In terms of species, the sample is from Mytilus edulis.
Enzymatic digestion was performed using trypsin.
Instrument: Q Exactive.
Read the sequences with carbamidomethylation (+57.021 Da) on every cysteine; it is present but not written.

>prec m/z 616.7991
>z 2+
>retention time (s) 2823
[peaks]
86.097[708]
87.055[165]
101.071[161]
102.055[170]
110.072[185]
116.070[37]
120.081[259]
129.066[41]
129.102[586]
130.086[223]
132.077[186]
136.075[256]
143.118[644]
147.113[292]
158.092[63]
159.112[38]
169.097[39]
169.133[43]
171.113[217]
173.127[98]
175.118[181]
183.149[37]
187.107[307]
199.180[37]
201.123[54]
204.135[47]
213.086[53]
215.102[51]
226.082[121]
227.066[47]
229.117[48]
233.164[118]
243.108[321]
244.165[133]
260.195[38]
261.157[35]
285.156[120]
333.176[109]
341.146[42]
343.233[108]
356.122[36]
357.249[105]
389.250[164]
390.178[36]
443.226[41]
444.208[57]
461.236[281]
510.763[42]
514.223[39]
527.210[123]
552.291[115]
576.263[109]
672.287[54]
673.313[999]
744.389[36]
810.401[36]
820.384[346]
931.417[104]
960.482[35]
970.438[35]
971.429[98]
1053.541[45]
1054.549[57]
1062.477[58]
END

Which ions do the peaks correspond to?
147.113 → y(1) +K
333.176 → y(3) +GE
461.236 → y(4) +Q
576.263 → y(5) +D
673.313 → y(6) +P
820.384 → y(7) +F
1062.477 → y(9) +NQ
171.113 → b(2) +GI
285.156 → b(3) +N
129.102 → y(1)-H2O
130.086 → y(1)-NH3
443.226 → y(4)-H2O
444.208 → y(4)-NH3
931.417 → y(8)-NH3
143.118 → a(2)
213.086 → internal PD
243.108 → internal NQ
341.146 → internal PDQ
390.178 → internal NQF
527.210 → internal PDQGE
86.097 → immonium L/I
87.055 → immonium N
101.071 → immonium Q
102.055 → immonium E
120.081 → immonium F

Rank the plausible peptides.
{"GINQFPDQGEK": "very strong"}

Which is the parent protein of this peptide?
SLC12A4_6 (MEDL_64406, A0A8S3VH39), residues 840 to 850.